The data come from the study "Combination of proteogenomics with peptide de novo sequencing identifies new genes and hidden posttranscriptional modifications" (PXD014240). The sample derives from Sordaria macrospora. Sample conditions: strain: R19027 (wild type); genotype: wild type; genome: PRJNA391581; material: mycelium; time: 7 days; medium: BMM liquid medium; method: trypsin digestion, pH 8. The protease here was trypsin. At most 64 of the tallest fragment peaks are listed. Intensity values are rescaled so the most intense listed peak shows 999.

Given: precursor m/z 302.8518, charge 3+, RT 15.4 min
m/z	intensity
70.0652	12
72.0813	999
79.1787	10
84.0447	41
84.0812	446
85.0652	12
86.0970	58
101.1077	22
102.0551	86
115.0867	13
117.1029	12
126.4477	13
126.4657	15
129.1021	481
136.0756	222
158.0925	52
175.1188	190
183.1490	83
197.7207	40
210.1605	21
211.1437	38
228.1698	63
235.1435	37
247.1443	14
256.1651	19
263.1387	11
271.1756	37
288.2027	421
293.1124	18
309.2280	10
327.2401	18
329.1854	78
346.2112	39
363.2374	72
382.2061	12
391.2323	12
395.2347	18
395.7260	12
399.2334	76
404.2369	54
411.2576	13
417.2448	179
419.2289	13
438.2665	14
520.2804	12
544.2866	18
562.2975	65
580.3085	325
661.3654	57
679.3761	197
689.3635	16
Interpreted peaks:
- 175.1188: y1
- 288.2027: y2
- 417.2448: y3
- 580.3085: y4
- 679.3761: y5
- 404.2369: y6^2
- 228.1698: b2
- 327.2401: b3
- 158.0925: y1-NH3
- 271.1756: y2-NH3
- 399.2334: y3-H2O
- 562.2975: y4-H2O
- 661.3654: y5-H2O
- 395.2347: y6-H2O^2
- 395.7260: y6-NH3^2
- 210.1605: b2-H2O
- 211.1437: b2-NH3
- 309.2280: b3-H2O
- 235.1435: int. VY-CO
- 263.1387: int. VY
- 293.1124: int. YE
- 391.2323: int. KVY
- 72.0813: immonium V
- 84.0447: immonium E-H2O
- 84.0812: immonium K-NH3
- 86.0970: immonium L/I
- 101.1077: immonium K
- 102.0551: immonium E
- 136.0756: immonium Y
Suggested sequence: VKVYELR
Probability: 99%
Modifications: none
Precursor error: +0.1 ppm
Cleavages seen: 6 of 6
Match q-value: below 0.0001
From protein: Serine/threonine-protein phosphatase 4 regulatory subunit 3-like central domain-containing protein (SMACR_00966, A0A8S8ZWP2)
Measured neutral mass: 905.534 Da